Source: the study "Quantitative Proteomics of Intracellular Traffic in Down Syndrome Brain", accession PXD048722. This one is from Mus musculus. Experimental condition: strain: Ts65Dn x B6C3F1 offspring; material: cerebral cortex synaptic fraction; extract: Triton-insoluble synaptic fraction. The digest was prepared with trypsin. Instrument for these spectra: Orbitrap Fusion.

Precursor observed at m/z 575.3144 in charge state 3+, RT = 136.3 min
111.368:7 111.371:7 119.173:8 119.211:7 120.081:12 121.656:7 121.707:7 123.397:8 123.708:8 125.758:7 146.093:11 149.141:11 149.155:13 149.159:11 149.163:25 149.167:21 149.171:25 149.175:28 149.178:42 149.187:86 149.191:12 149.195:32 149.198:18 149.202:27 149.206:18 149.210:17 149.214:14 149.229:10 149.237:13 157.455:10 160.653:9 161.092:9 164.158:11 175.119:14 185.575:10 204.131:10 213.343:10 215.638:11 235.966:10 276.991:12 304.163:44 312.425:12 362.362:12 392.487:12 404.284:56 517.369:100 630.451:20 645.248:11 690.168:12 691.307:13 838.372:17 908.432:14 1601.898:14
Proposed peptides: {"[+304.2071]-VLLQQFNTGDER": "confident"}
Molecular formula: C69[13C]7H123N19[15N]2O24 | Calculated monoisotopic mass: 1722.9225 Da | Precursor mass error: -0.7 ppm | Share of listed intensity explained: 29% | Precursor neutral mass: 1722.921 Da | Order not fixed by the main ion series: N7-D10
Ions assigned: 120.081 -> imm. F; 175.119 -> y1; 304.163 -> y2; 404.284 -> b1; 517.369 -> b2; 630.451 -> b3; 691.307 -> y6; 838.372 -> y7